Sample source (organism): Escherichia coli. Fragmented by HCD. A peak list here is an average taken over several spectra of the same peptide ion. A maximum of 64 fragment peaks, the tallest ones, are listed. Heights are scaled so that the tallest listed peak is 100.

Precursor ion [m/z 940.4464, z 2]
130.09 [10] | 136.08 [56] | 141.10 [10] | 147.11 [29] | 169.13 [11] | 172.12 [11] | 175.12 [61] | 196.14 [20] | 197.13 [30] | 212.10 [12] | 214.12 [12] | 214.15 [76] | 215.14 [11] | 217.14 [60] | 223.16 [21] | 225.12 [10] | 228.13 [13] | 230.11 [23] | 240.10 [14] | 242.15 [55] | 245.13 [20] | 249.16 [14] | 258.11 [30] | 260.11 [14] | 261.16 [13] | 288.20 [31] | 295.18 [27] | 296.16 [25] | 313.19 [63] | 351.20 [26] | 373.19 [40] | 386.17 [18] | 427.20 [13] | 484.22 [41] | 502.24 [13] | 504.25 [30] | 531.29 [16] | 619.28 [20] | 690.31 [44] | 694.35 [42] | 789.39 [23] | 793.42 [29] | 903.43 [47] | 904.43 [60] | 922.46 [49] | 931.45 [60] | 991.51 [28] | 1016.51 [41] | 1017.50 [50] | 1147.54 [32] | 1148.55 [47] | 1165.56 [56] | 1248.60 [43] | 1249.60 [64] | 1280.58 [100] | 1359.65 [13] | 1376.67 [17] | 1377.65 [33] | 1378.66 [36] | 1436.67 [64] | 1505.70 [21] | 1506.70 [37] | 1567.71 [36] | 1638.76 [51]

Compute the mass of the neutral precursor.
It comes to 1878.878 Da, via (m/z − 1.00728) × 2.

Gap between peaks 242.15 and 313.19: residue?
The gap is 71.04, which matches alanine (A), residue mass 71.04.

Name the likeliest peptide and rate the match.
QIAMGVDGAN[+0.9840]EVYNEIR
Probability: 99%

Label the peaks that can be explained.
- 136.08: imm Y
- 175.12: y1
- 214.15: a2
- 225.12: b2-NH3
- 242.15: b2
- 260.11: internal AMG
- 288.20: y2
- 295.18: b3-H2O
- 296.16: b3-NH3
- 313.19: b3
- 373.19: internal IAMG
- 427.20: b4-NH3
- 484.22: b5-NH3
- 531.29: y4
- 694.35: y5
- 793.42: y6
- 922.46: y7
- 931.45: parent-H2O++
- 1147.54: y10-H2O
- 1165.56: y10
- 1280.58: y11
- 1436.67: y13
- 1567.71: y14
- 1638.76: y15